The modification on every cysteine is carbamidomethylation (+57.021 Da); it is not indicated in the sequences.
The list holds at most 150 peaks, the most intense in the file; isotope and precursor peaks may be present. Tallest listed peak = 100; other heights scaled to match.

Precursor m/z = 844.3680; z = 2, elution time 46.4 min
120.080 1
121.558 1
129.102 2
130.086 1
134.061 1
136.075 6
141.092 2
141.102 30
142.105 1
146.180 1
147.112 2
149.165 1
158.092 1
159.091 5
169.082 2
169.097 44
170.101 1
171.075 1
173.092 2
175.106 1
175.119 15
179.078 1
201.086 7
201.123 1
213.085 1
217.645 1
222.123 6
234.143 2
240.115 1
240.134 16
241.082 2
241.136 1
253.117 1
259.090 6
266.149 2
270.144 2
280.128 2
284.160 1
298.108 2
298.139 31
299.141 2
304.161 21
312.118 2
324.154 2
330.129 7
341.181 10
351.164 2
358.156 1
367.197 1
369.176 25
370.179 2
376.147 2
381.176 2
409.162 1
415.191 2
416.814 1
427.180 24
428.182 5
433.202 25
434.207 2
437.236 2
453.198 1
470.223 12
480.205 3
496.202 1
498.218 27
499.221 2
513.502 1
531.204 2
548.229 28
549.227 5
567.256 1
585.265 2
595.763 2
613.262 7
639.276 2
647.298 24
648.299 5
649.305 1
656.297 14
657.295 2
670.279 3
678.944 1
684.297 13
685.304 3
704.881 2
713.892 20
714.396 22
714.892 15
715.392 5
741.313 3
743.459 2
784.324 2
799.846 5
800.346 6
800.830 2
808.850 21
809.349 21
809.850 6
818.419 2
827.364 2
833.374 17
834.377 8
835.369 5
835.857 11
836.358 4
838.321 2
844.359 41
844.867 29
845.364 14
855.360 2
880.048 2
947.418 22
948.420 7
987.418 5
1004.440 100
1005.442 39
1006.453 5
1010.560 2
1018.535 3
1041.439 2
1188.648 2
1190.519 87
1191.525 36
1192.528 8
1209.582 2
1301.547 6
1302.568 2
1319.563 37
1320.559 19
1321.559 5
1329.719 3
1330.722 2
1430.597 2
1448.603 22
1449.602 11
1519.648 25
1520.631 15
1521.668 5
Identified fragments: 175.119 y1; 304.161 y2; 433.202 y3; 548.229 y4; 647.298 y5; 833.374 y6; 947.418 y7; 1004.440 y8; 1190.519 y9; 595.763 y9^2; 1319.563 y10; 1448.603 y11; 1519.648 y12; 808.850 y13^2; 169.097 b2; 240.134 b3; 369.176 b4; 498.218 b5; 684.297 b6; 741.313 b7; 855.360 b8; 1041.439 b9; 158.092 y1-NH3; 415.191 y3-H2O; 531.204 y4-NH3; 987.418 y8-NH3; 1301.547 y10-H2O; 1430.597 y11-H2O; 799.846 y13-H2O^2; 222.123 b3-H2O; 351.164 b4-H2O; 480.205 b5-H2O; 141.102 a2; 341.181 a4; 470.223 a5; 656.297 a6; 827.364 a8; 835.369 prec-H2O^2; 835.857 prec-NH3^2; 173.092 int AE-CO; 201.086 int AE; 241.082 int EE-H2O; 259.090 int EE; 280.128 int PAE-H2O; 298.139 int PAE; 312.118 int AEE-H2O; 330.129 int AEE; 427.180 int PAEE; 613.262 int PAEEW; 670.279 int PAEEWG; 159.091 imm W; 142.105 a2 M+1; 170.101 b2 M+1; 241.136 b3 M+1; 299.141 int PAE M+1; 370.179 b4 M+1; 428.182 int PAEE M+1; 434.207 y3 M+1; 499.221 b5 M+1; 648.299 y5 M+1; 649.305 y5 M+2; 657.295 a6 M+1; 685.304 b6 M+1; 800.346 y13-H2O^2 M+1; 809.349 y13^2 M+1; 809.850 y13^2 M+2; 834.377 y6 M+1; 836.358 prec-NH3^2 M+1; 948.420 y7 M+1; 1005.442 y8 M+1; 1006.453 y8 M+2; 1191.525 y9 M+1; 1192.528 y9 M+2; 1320.559 y10 M+1; 1321.559 y10 M+2; 1449.602 y11 M+1
Candidate sequences:
1) APAEEWGNWVDEER (99%)
PTMs: none; Molecular formula: C74H102N20O26; Mass error: -3.5 ppm; Bonds covered: 13 of 13; Protein match: Protein LYRIC (MTDH, Q86UE4); Order not shown by the fragments: none

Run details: This one is from Homo sapiens. Fragmentation was carried out by HCD.